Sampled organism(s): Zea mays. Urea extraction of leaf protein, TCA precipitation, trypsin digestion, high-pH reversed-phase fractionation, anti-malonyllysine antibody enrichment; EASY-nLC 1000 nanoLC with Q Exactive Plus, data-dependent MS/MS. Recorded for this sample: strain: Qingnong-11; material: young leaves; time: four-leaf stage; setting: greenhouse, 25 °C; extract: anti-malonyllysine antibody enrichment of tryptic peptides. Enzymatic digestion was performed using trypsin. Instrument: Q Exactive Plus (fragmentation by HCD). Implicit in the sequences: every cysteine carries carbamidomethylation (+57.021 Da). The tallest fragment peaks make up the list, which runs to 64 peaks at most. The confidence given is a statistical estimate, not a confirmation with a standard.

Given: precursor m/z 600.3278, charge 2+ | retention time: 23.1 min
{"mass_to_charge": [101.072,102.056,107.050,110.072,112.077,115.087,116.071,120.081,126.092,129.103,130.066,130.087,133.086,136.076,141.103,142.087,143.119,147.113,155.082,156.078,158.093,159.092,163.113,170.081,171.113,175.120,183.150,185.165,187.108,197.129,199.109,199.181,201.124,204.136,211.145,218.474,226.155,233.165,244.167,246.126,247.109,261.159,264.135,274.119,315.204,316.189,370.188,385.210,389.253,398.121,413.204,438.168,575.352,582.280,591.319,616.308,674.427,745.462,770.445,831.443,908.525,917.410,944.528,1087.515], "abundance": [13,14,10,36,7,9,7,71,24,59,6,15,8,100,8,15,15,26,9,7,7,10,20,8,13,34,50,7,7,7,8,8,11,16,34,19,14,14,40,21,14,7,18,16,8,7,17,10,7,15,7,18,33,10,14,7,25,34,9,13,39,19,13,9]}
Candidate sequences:
- QYYAVSVLTR (very strong)
Modifications: none | Calculated monoisotopic mass: 1198.6346 Da | Mass error: +5.4 ppm | Backbone bonds with an ion: 6 of 9 | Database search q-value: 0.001
Fragment matches: 101.072 -> a1, 136.076 -> imm. Y, 158.093 -> y1-NH3, 175.120 -> y1, 264.135 -> a2, 274.119 -> b2-H2O, 389.253 -> y3, 438.168 -> b3-NH3, 575.352 -> y5, 591.319 -> p-H2O^2, 674.427 -> y6, 745.462 -> y7, 908.525 -> y8